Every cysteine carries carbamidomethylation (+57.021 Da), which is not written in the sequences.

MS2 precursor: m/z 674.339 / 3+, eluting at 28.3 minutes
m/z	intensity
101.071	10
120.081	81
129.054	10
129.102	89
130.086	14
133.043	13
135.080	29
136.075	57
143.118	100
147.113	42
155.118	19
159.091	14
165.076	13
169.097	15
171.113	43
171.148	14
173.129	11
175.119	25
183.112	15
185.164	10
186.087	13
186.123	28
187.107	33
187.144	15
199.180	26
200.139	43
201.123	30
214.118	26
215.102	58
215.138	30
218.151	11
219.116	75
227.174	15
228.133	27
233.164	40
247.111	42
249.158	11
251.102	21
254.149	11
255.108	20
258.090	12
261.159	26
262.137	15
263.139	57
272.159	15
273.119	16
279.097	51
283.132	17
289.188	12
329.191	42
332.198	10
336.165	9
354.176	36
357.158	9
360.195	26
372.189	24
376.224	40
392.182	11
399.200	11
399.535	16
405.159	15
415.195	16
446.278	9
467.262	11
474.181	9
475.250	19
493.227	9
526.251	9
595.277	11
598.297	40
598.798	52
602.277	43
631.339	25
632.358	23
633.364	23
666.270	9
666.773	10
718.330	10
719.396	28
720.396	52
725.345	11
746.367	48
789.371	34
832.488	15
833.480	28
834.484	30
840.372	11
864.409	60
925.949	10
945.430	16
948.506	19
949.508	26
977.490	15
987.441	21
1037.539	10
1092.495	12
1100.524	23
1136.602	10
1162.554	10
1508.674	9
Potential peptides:
  AVTLKPCYDGGIDGGEVAAK, 90%
Calculated mass: 2019.9935 Da; Explained intensity: 23%; Bond coverage: 9 of 19; Order not fixed by the main ion series: A1-V2, L4-K5, P6-G11, G14-V17
What each peak is: 143.118 (a2), 129.102 (y1-H2O), 136.075 (imm. Y), 746.367 (y8), 200.139 (y2-H2O), 171.113 (b2), 147.113 (y1), 201.123 (y2-NH3), 631.339 (y7), 272.159 (b3), 130.086 (y1-NH3), 133.043 (imm. C(cam)), 289.188 (y3), 254.149 (b3-H2O), 218.151 (y2), 1162.554 (b11), 925.949 (y18^2), 1508.674 (y15)

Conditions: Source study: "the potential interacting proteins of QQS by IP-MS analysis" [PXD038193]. The sample originates from Arabidopsis thaliana. Digested with trypsin. Recorded with HCD fragmentation (instrument: LTQ).